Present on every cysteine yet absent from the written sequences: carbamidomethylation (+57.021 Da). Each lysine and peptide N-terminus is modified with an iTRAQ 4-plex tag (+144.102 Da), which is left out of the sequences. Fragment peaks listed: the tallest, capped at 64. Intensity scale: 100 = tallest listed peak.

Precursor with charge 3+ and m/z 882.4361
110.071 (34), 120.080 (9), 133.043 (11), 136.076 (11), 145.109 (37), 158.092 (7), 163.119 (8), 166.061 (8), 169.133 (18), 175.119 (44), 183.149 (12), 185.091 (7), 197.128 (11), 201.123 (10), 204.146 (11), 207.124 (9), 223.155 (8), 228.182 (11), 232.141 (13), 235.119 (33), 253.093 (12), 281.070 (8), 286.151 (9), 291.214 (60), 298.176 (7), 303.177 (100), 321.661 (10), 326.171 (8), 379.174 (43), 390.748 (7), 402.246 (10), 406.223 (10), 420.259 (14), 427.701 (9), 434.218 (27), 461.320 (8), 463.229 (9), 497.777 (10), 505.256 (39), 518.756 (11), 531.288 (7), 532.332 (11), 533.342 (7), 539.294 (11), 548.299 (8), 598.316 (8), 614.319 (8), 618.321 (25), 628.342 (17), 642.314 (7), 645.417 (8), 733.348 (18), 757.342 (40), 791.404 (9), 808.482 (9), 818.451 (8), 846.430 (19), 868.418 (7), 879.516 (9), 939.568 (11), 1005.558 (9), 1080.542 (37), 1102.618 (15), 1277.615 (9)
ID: SAMAHDPISPVLSDPHLDTVDQR (90%)
Calculated mass: 2644.3037 Da
Precursor mass error: -6.5 ppm
From protein: Glycosaminoglycan xylosylkinase (Fam20b, Q8VCS3)
Position in protein: 356-378
Neutral mass: 2644.286 Da
Residues whose order the peaks leave open: I8-D14, P15-H16, T19-Q22
Peak assignments: b2+ 303.177 | y1+ 175.119 | b6++ 379.174 | b6+ 757.342 | b4+ 505.256 | intact tag 145.109 | y9+ 1080.542 | imm H 110.071 | internal-PH 235.119 | b3+ 434.218 | y5+ 618.321 | y7+ 846.430 | internal-PV-CO 169.133 | y6+ 733.348 | b1+ 232.141 | internal-HD 253.093 | b9-H2O++ 518.756 | internal-PV 197.128 | a1+ 204.146 | a3+ 406.223 | b5++ 321.661 | internal-IS 201.123 | internal-PH-CO 207.124 | b7++ 427.701 | y2-NH3+ 286.151 | internal-HDPI 463.229 | internal-DPI 326.171 | a5+ 614.319 | b5+ 642.314 | internal-PIS 298.176 | internal-SP 185.091 | y1-NH3+ 158.092

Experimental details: Derived from Mus musculus. Conditions of this sample: material: sperm; itraq mix: Cmtm4 knockout and wild type. Proteins were subjected to digestion with trypsin. The instrument in this experiment was Q Exactive.